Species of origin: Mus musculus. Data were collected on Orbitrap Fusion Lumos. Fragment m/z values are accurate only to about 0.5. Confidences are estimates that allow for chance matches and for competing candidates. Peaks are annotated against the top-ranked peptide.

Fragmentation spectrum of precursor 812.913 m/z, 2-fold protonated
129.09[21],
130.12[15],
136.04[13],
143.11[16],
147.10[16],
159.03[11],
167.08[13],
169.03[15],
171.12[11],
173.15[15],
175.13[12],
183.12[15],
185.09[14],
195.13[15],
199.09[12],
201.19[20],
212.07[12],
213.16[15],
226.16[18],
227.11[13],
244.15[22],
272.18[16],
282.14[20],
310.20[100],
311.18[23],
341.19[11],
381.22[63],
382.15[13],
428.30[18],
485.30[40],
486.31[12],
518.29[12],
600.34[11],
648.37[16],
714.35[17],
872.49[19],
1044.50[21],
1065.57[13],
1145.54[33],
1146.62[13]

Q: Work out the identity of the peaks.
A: y1-H2O at 129.09, y1 at 147.10, a2 at 183.12, a3 at 282.14, b3 at 310.20, b4 at 381.22, b4 M+1 at 382.15, y4 at 428.30, y5 at 485.30, y5 M+1 at 486.31, y6 at 600.34, y7 at 714.35, y9 at 872.49, y11 at 1044.50, y12 at 1145.54, y12 M+1 at 1146.62

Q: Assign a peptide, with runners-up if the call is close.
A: {"[-17.0265]-QVVAVTGDGTNDGPALK": "firm, 99%"}

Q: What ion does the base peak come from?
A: Ion: b3. m/z: 310.20. Corresponds to the first 3 residues (QVV), charge 1+.

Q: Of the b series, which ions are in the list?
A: b3 and b4.

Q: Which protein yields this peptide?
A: Plasma membrane calcium-transporting ATPase 2 (Atp2b2, Q9R0K7), residues 768 to 784; it is shared, with other genes numbering 2.

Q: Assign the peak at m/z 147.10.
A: The signal at m/z 147.10 corresponds to y1, namely the last residue (K), charge 1+.